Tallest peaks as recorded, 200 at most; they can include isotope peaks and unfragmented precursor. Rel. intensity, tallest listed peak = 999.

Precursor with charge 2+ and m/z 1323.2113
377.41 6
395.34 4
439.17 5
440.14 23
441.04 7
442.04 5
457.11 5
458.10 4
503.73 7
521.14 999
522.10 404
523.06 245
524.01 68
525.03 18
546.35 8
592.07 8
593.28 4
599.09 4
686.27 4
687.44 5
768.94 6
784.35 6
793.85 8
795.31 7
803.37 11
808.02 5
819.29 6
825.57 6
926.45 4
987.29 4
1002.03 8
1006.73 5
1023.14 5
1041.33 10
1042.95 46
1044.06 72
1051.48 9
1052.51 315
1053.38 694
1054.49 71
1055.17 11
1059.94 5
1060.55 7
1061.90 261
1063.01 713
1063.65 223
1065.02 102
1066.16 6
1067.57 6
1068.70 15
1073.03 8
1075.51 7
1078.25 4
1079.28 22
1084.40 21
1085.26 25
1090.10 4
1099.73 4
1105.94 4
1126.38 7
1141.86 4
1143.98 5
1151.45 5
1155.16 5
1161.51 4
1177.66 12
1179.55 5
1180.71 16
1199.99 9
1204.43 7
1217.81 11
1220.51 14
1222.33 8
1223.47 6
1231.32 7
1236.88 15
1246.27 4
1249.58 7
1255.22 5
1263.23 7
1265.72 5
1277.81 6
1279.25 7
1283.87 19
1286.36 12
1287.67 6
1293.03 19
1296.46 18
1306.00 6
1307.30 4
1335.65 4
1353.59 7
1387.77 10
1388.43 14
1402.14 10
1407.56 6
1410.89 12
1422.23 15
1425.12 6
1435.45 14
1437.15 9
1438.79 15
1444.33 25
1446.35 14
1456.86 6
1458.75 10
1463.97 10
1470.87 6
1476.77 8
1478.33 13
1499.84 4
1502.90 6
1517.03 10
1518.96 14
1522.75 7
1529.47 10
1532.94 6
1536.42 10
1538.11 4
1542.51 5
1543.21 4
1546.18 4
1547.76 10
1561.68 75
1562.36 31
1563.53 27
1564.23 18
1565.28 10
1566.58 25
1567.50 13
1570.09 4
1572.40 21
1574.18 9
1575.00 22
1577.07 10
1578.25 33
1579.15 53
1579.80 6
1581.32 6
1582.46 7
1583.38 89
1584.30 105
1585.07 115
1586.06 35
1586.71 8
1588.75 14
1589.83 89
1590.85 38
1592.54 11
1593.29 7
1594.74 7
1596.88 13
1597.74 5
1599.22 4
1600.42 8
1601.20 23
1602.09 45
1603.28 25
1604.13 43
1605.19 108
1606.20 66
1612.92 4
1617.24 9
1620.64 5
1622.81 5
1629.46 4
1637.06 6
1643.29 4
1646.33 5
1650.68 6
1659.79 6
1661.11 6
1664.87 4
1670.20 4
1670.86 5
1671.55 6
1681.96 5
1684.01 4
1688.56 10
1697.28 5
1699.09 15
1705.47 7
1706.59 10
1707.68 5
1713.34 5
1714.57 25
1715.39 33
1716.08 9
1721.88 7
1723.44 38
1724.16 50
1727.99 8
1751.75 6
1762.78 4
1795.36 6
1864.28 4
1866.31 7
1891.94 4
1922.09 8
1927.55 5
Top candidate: (+304.21)-QVIC(+57.02)LSGDDSSTC(+57.02)IGILAK(+304.21)
Chance of being right: 45%
Next best: none in contention
Measured neutral mass: 2644.408 Da
Assigned peaks: no assignments

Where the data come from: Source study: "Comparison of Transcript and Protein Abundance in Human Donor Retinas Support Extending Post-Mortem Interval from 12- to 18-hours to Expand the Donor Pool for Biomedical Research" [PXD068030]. Organism(s): Homo sapiens. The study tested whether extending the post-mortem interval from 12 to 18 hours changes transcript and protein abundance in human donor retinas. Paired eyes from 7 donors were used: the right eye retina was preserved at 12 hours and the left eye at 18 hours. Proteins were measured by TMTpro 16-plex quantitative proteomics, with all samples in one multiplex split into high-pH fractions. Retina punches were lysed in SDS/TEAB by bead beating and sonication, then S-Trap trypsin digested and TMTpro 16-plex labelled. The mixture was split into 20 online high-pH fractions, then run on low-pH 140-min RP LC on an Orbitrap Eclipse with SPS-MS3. The enzyme used for digestion was trypsin. Fragmentation: CID; instrument: Orbitrap Eclipse. Fragment masses are of low resolution, good to about 0.5 m/z.